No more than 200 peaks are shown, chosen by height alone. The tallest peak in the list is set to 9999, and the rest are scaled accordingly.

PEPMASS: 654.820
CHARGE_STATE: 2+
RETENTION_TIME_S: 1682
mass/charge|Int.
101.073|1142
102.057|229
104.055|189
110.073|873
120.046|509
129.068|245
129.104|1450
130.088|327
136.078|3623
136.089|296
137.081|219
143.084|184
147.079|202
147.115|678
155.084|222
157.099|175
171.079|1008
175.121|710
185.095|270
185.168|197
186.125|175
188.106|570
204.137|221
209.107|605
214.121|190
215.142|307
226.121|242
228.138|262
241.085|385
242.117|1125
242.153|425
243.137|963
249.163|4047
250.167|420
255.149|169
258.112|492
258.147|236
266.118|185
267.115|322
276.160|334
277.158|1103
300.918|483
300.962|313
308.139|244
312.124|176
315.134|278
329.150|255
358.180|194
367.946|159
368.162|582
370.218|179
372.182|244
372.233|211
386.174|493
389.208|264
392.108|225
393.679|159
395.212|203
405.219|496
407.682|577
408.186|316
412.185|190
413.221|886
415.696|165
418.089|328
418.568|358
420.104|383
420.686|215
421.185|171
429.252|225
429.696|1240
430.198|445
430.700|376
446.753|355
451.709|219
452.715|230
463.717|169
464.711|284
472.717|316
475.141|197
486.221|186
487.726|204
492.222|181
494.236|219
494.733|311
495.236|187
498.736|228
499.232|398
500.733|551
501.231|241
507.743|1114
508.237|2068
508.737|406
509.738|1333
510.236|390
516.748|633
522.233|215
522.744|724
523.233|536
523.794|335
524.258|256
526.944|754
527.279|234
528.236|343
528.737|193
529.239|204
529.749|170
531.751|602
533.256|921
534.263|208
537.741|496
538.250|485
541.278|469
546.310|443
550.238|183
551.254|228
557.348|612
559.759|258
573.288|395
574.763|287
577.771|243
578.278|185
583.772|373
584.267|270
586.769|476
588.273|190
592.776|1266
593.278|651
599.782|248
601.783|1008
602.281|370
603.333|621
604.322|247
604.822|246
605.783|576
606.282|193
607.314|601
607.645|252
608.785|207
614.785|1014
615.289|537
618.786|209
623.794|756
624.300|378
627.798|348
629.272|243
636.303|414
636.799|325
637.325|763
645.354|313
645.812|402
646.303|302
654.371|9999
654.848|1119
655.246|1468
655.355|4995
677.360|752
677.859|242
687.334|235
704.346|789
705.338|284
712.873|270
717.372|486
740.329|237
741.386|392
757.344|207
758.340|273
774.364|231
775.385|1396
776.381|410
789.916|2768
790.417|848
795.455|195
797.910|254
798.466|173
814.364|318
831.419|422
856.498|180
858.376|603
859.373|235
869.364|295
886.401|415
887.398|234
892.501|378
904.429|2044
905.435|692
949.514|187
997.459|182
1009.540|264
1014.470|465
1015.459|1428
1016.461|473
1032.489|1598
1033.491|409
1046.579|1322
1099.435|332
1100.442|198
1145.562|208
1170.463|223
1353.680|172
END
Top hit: YLQEAYQHEK
How sure: fairly confident, 90%
Modified residues: none | Formula: C59H85N15O19 | Matched intensity: 27% | Residues whose order the peaks leave open: none
Annotation:
ion	m/z
immonium Q	101.073
immonium E	102.057
immonium H	110.073
y1-H2O	129.104
y1-NH3	130.088
immonium Y	136.078
immonium Y 13C	137.081
y1	147.115
a2	249.163
a2 13C	250.167
y2-H2O	258.147
y2	276.160
b2	277.158
int(QEA)	329.150
y3-H2O	395.212
b3	405.219
y3	413.221
y7++	452.715
y8-H2O++	507.743
b8-H2O++	508.237
b8-H2O++ 13C	508.737
y8++	516.748
y4-NH3	524.258
y4	541.278
y9++	573.288
b5-NH3	588.273
p-H2O++	645.812
y5	704.346
y6	775.385
y7	904.429
y7 13C	905.435
y8-H2O	1014.470
y8	1032.489
y8 13C	1033.491

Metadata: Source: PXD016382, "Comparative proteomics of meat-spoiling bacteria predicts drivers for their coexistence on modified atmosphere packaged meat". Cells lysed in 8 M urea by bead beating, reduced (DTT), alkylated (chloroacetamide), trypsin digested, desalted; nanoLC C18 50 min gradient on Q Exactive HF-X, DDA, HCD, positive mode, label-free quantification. The digest was prepared with trypsin. Peptides were fragmented with HCD and the spectra were recorded on Q Exactive HF-X.